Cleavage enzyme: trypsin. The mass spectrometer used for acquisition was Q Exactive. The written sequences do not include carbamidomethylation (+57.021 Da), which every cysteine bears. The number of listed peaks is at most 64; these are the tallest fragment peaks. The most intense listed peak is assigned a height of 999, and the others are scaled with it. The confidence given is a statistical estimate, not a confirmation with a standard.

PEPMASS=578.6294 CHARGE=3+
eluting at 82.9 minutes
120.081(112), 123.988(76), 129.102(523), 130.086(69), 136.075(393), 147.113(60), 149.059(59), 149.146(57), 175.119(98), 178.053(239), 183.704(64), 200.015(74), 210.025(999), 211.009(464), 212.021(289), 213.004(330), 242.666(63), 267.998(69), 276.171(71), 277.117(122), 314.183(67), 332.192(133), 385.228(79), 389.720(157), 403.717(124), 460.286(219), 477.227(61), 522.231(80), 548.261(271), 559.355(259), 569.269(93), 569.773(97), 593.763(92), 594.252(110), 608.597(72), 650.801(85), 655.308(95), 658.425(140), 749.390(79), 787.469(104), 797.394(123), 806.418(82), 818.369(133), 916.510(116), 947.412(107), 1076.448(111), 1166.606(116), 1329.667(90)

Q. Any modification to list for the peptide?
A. No, nothing to report.

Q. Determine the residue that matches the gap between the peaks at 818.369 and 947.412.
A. Peak-to-peak difference 129.043; matches glutamate (E), residue mass 129.043.

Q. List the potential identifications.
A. KFEYSYEEVVKNAK - 99%

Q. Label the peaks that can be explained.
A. 120.081 (imm(F)), 129.102 (y1-H2O), 130.086 (y1-NH3), 136.075 (imm(Y)), 147.113 (y1), 276.171 (b2), 314.183 (y3-H2O), 332.192 (y3), 385.228 (y7-H2O 2+), 460.286 (y4), 559.355 (y5), 655.308 (b5), 658.425 (y6), 787.469 (y7), 818.369 (b6), 916.510 (y8), 947.412 (b7), 1076.448 (b8), 1166.606 (y10), 1329.667 (y11)

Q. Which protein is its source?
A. Uncharacterized protein (C4B63_84g23, A0A2V2UUB6, Trypanosoma cruzi), residues 136 to 149; it is shared, with other genes numbering 2.

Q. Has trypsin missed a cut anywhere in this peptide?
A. The missed-cleavage count is 2, with no cut after K1 and K11.

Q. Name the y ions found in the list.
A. y1, y3, y4, y5, y6, y7, y8, y10 and y11.

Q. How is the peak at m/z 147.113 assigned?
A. m/z 147.113 is due to y1, that is, the last residue (K), charge 1+.